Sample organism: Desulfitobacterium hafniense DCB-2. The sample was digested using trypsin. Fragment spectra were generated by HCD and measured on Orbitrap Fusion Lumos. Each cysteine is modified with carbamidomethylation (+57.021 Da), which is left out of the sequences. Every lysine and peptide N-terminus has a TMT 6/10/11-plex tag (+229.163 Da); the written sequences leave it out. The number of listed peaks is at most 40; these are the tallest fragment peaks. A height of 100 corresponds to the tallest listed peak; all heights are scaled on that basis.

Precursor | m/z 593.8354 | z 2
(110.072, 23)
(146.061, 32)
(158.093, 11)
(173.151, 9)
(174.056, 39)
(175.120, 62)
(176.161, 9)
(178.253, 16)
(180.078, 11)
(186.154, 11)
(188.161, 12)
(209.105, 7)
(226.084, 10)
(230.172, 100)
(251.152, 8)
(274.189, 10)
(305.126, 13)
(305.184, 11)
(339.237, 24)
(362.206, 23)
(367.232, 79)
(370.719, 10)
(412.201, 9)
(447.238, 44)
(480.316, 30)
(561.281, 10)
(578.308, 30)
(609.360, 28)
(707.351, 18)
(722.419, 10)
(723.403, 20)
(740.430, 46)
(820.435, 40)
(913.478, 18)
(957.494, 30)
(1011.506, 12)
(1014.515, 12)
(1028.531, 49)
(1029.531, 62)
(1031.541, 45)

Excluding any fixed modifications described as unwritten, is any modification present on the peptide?
Yes. On the peptide: oxidation to kynurenine on W5.

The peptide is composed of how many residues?
7 residues in total.

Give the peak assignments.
[(175.120, "y1 +R"), (274.189, "y2 +V"), (578.308, "y4 +NW(kyn)"), (707.351, "y5 +E"), (820.435, "y6 +I"), (367.232, "b1 +H"), (480.316, "b2 +I"), (609.360, "b3 +E"), (723.403, "b4 +N"), (362.206, "b4^2"), (913.478, "b5 +W(kyn)"), (158.093, "y1-17"), (447.238, "y3-17"), (561.281, "y4-17"), (339.237, "a1"), (305.126, "int NW(kyn)"), (110.072, "Imm-H"), (230.172, "whole tag")]

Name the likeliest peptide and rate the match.
HIENW(kyn)VR
Probability correct: 90%

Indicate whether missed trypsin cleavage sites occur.
The peptide contains none.

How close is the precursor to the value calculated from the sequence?
+8.8 ppm, based on a calculated m/z of 593.8301.